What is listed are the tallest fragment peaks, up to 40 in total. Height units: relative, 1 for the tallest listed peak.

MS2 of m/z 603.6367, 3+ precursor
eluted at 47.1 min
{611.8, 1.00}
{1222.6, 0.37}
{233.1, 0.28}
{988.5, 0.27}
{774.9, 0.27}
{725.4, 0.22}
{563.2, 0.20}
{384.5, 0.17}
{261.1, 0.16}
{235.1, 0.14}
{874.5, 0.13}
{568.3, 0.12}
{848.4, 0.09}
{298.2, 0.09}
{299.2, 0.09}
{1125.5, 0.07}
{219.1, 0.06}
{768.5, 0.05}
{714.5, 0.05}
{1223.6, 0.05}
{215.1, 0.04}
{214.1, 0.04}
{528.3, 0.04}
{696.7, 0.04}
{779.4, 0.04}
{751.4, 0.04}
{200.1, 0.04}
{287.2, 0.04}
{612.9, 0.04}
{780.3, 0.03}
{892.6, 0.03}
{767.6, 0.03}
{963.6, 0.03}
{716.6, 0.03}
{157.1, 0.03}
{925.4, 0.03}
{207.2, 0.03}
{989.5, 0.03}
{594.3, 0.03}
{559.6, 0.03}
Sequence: IFVGGIPHNC(cam)GETELR(+10), probability 99%
Modified residues: carbamidomethylation on C10 and a heavy SILAC label on R16; Precursor error: -1.8 ppm; Bonds covered: 12 of 15; Precursor neutral mass: 1807.888 Da; Order taken from the database: G5-I6, G11-E12, L15-R16
Peaks accounted for: 298.2 (y2), 214.1 (y3^2), 528.3 (y4), 714.5 (y6), 874.5 (y7), 988.5 (y8), 1125.5 (y9), 563.2 (y9^2), 1222.6 (y10), 611.8 (y10^2), 696.7 (y12^2), 725.4 (y13^2), 774.9 (y14^2), 848.4 (y15^2), 261.1 (b2), 233.1 (a2), 989.5 (y8+i), 1223.6 (y10+i)

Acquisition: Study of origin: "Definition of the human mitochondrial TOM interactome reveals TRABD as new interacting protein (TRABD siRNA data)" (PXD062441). The sample under study is from Homo sapiens. Sample details: strain: HEK293 Flp-In T-REx; material: whole cell lysate; medium: SILAC DMEM high glucose with 10% dialyzed FBS; time: 72 h after siRNA transfection; silac mix: TRABD siRNA versus non-targeting siRNA. The protease here was trypsin. The instrument in this experiment was Orbitrap Ascend; ions were fragmented by HCD. Low-resolution MS/MS; allow 0.5 m/z on fragment masses.